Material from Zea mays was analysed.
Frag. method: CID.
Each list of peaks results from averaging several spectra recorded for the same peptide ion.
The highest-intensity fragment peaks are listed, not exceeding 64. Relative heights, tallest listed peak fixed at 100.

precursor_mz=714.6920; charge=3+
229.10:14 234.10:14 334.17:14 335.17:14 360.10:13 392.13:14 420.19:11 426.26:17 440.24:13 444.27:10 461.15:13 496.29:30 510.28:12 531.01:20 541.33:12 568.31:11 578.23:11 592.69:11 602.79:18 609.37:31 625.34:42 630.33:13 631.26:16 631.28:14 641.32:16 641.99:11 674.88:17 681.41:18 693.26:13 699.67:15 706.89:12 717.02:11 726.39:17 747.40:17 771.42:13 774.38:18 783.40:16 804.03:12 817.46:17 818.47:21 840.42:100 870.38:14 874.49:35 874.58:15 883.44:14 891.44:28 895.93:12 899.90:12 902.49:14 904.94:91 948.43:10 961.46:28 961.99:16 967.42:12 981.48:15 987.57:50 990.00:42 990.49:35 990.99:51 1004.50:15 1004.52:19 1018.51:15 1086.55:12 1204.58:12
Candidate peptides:
1. YGLEDDTVDFIGHALALHR, 99%
Mods: none
Theoretical neutral mass: 2141.0542 Da
Matched intensity: 54%
Order taken from the database: D9-F10, H13-A14, A16-R19
Marked peaks:
229.10 14 unknown
234.10 14 unknown
334.17 14 b3
335.17 14 unknown
360.10 13 internal-EDD
392.13 14 unknown
420.19 11 unknown
426.26 17 unknown
440.24 13 unknown
444.27 10 unknown
461.15 13 internal-EDDT
496.29 30 y4
510.28 12 unknown
531.01 20 unknown
541.33 12 unknown
568.31 11 unknown
578.23 11 b5
592.69 11 unknown
602.79 18 unknown
609.37 31 y5
625.34 42 y11^2
630.33 13 unknown
631.26 16 unknown
631.28 14 unknown
641.32 16 y17^3
641.99 11 unknown
674.88 17 y12^2
681.41 18 unknown
693.26 13 b6
699.67 15 unknown
706.89 12 unknown
717.02 11 unknown
726.39 17 unknown
747.40 17 unknown
771.42 13 unknown
774.38 18 y14-17^2
783.40 16 unknown
804.03 12 unknown
817.46 17 y7
818.47 21 unknown
840.42 100 y15^2
870.38 14 unknown
874.49 35 y8
874.58 15 unknown
883.44 14 unknown
891.44 28 unknown
895.93 12 y16-18^2
899.90 12 unknown
902.49 14 unknown
904.94 91 y16^2
948.43 10 unknown
961.46 28 y17^2
961.99 16 unknown
967.42 12 unknown
981.48 15 y18-17^2
987.57 50 y9
990.00 42 y18^2
990.49 35 y18^2 13C
990.99 51 y18^2 13C2
1004.50 15 unknown
1004.52 19 unknown
1018.51 15 unknown
1086.55 12 unknown
1204.58 12 unknown